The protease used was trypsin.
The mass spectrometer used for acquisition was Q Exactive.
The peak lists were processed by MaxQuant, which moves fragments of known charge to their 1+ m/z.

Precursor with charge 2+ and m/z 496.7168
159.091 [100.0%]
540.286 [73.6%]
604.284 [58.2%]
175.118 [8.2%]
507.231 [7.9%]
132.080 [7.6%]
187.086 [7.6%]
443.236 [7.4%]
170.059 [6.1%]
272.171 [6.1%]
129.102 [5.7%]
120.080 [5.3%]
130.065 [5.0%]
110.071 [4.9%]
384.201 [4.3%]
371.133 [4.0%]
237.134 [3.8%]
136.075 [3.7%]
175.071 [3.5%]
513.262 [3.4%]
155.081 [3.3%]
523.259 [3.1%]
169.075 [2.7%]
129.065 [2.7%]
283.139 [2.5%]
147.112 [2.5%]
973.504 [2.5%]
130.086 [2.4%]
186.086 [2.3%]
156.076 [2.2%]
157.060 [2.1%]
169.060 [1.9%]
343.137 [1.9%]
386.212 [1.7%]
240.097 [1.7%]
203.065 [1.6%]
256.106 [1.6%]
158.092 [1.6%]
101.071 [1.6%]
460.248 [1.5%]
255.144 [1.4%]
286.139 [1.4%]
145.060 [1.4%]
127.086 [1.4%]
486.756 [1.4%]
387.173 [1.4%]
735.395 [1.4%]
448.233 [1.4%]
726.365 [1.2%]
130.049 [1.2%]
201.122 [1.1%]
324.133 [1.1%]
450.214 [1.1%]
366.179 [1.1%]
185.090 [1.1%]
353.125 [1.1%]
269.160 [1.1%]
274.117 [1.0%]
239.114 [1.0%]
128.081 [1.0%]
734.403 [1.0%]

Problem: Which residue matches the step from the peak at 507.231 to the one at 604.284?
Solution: They sit 97.053 apart, and that matches proline (P) (residue mass 97.053).

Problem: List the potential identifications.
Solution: {"DSWPGQM[Oxidation]R": 0.95}

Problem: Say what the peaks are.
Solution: immonium Q = 101.071, internal PG-CO = 127.086, internal PG = 155.081, y(1)-NH3 = 158.092, immonium W = 159.091, a(2) = 175.071, y(1) = 175.118, internal GQ = 186.086, b(2) = 203.065, internal SW-H2O = 256.106, internal SW = 274.117, internal PGQ = 283.139, b(3)-H2O = 371.133, y(3)-CH4SO = 386.212, y(6)-NH3++ = 387.173, y(4)-CH4SO = 443.236, y(3) = 450.214, y(4) = 507.231, y(5)-CH4SO = 540.286, y(5) = 604.284, y(6)-CH4SO = 726.365

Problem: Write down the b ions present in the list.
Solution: b2.